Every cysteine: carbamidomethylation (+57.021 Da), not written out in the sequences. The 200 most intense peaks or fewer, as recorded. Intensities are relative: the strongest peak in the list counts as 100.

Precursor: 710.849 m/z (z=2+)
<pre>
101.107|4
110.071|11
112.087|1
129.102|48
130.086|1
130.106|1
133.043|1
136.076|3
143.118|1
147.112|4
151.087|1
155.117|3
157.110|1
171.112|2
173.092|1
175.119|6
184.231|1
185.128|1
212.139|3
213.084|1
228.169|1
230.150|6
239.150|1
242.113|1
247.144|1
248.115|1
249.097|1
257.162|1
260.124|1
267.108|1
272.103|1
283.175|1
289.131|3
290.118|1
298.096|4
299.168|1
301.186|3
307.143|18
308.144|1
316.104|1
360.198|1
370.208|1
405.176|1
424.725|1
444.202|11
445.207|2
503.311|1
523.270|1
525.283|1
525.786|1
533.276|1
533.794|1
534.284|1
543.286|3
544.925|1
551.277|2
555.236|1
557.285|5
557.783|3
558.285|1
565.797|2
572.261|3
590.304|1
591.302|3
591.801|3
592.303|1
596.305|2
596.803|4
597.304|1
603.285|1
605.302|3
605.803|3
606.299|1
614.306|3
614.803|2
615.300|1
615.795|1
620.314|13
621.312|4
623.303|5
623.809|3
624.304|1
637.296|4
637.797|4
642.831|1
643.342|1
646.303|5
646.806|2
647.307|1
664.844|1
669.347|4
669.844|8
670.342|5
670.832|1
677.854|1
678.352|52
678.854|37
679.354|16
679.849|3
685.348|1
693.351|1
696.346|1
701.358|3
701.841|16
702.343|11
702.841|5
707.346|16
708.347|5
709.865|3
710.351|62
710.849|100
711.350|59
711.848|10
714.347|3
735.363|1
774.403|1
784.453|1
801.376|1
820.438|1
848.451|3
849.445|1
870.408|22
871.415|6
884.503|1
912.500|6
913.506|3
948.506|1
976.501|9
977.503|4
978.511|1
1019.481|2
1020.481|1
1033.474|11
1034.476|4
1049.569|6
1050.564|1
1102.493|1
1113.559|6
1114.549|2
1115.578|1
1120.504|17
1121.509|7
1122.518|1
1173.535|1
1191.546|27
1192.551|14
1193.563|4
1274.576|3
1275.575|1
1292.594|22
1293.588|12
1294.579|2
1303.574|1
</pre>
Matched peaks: 175.119: y1 +R; 360.198: y3 +GQ; 620.314: y5 +PY; 707.346: y6 +S; 870.408: y7 +Y; 1033.474: y8 +Y; 1120.504: y9 +S; 1191.546: y10 +A; 1292.594: y11 +T; 230.150: b2 +KT; 301.186: b3 +A; 551.277: b5 +SY; 714.347: b6 +Y; 801.376: b7 +S; 157.110: y1-H2O; 603.285: y5-NH3; 1102.493: y9-H2O; 1173.535: y10-H2O; 1274.576: y11-H2O; 637.797: y11-H2O²⁺; 212.139: b2-H2O; 283.175: b3-H2O; 370.208: b4-H2O; 533.276: b5-H2O; 101.107: a1; 701.841: parent-H2O²⁺; 710.849: parent²⁺; 242.113: int TAS-H2O; 260.124: int TAS; 405.176: int SPYG; 112.087: imm(R-NH3); 136.076: imm(Y); 621.312: y5 iso1; 702.343: parent-H2O²⁺ iso1; 702.841: parent-H2O²⁺ iso2; 708.347: y6 iso1; 711.350: parent²⁺ iso1; 711.848: parent²⁺ iso2; 871.415: y7 iso1; 1034.476: y8 iso1; 1121.509: y9 iso1; 1122.518: y9 iso2; 1192.551: y10 iso1; 1193.563: y10 iso2; 1275.575: y11-H2O iso1; 1293.588: y11 iso1
Sequence: KTASYYSPYGQR
Chance of being right: 0.99
Elemental formula: C64H93N17O20 | Explained intensity: 49% | Bonds covered: 9 of 11 | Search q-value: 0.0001 | Precursor neutral mass: 1419.683 Da | Order taken from the database: P8-Y9, G10-Q11
Looks chimeric with: RLGM[Oxidation]FNIQHCK, charge 2, m/z 710.35; its peaks: 147.112: y1; 307.143: y2; 444.202: y3; 572.261: y4; 685.348: y5; 735.363: b6; 976.501: b8; 1113.559: b9

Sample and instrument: Cleaved with trypsin.